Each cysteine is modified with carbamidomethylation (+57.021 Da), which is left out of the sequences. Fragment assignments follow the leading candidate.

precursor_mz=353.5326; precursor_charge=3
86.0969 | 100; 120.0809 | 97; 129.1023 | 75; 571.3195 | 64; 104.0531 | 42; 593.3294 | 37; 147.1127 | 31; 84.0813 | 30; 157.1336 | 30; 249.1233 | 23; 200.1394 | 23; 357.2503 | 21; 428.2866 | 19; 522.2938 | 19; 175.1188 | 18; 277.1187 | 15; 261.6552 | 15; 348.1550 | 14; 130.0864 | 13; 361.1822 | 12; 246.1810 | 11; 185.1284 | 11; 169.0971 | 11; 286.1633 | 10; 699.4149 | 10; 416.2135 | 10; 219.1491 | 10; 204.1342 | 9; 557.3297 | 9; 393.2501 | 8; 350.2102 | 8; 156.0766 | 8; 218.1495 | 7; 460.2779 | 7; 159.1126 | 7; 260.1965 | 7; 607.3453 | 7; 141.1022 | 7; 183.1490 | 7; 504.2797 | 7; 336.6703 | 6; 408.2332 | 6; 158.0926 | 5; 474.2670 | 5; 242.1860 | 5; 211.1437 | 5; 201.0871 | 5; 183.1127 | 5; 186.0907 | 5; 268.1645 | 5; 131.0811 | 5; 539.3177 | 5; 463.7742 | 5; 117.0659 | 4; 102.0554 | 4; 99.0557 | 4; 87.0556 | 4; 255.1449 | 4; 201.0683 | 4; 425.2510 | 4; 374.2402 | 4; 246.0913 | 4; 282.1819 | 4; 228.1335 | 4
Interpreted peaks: imm. K-17 = 84.08, imm. L/I = 86.10, imm. N = 87.06, imm. M = 104.05, y1-17 = 158.09, y1 = 175.12, b2 = 246.09, internal PLA = 282.18, y5(2+) = 286.16, y6(2+) = 350.21, y3 = 361.18, y8(2+) = 463.77, y4 = 474.27, y5 = 571.32, y6 = 699.41
Possible peptides:
- MNIKPLADR at M+1 [strong]
Molecular formula: C45H80N14O13S; Share of listed intensity explained: 33%; Observed mass: 1057.576 Da (M+1 peak); Stretches of unproven order: A7-D8

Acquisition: Organism(s): Segatella baroniae B14. The sample: strain: B14; material: cells; medium: M2-B. For digestion, trypsin was used. Spectra from Q Exactive HF, fragmentation method HCD.